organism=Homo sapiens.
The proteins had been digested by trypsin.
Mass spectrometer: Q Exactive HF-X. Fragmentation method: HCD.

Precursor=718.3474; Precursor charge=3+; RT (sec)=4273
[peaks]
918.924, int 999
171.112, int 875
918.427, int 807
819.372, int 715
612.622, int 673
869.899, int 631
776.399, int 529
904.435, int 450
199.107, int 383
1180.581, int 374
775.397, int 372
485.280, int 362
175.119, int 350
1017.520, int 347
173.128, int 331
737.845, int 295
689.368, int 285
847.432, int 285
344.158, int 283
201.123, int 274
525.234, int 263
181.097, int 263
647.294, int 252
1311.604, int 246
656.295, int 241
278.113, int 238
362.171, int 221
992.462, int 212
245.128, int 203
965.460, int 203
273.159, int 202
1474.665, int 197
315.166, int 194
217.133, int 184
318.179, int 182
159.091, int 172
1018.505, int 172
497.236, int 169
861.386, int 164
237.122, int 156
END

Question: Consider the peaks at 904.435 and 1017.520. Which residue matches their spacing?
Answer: The interval measures 113.085 and matches leucine or isoleucine (L/I), residue mass 113.084.

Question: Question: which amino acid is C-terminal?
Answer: Lysine, i.e. K.

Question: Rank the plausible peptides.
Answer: GLFPTYYMYLEKEENQK
Est. probability: 0.99
Competing matches: none found

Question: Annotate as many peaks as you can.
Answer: b2 (171.112); int PT-18 (181.097); int PT (199.107); int FP-28 (217.133); int FP (245.128); b3 (318.179); int PTY-18 (344.158); int PTY (362.171); int PTYY (525.234); y14^3+ (612.622); y5 (647.294); y11^2+ (737.845); y6 (775.397); y12^2+ (819.372); y13-17^2+ (861.386); y13^2+ (869.899); y7 (904.435); y14^2+ (918.427); y14^2+ isotope (918.924); y8 (1017.520); y9 (1180.581); y10 (1311.604); y11 (1474.665)